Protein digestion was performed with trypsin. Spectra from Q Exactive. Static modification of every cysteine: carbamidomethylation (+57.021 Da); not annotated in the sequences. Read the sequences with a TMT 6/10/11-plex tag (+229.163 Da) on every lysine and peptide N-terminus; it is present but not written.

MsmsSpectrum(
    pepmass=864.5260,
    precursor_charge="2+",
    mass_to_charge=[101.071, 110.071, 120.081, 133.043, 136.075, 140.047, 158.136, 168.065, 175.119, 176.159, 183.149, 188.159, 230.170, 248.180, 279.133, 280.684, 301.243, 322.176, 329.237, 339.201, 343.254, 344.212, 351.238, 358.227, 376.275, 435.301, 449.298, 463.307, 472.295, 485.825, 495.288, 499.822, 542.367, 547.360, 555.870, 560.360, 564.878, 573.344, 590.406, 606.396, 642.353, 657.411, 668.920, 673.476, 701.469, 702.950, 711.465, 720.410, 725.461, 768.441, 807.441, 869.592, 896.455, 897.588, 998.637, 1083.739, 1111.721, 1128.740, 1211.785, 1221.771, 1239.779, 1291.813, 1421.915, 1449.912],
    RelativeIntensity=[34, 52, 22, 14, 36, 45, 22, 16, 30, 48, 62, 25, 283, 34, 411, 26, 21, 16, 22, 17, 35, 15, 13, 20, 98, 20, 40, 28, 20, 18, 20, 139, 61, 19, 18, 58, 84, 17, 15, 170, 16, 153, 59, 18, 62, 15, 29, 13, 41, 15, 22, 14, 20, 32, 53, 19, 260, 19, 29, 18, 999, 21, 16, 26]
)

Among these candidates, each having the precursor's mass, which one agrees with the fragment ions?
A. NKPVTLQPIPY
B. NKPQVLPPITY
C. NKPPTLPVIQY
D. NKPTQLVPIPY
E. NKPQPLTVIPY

Answer: A, NKPVTLQPIPY. Matched b and y ions stand at 11 for A, 2 for B, 2 for C, 7 for D and 6 for E.

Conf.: 0.99
Peak annotations: Q immonium = 101.071, Y immonium = 136.075, cleaved tag = 230.170, y2+ = 279.133, internal LQP = 339.201, b1+ = 344.212, b5++ = 499.822, b6-H2O++ = 547.360, b8++ = 668.920, a2+ = 673.476, b2+ = 701.469, b9++ = 725.461, a4+ = 869.592, b4+ = 897.588, b5+ = 998.637, b6+ = 1111.721, a7+ = 1211.785, b7-H2O+ = 1221.771, b7+ = 1239.779, a9+ = 1421.915, b9+ = 1449.912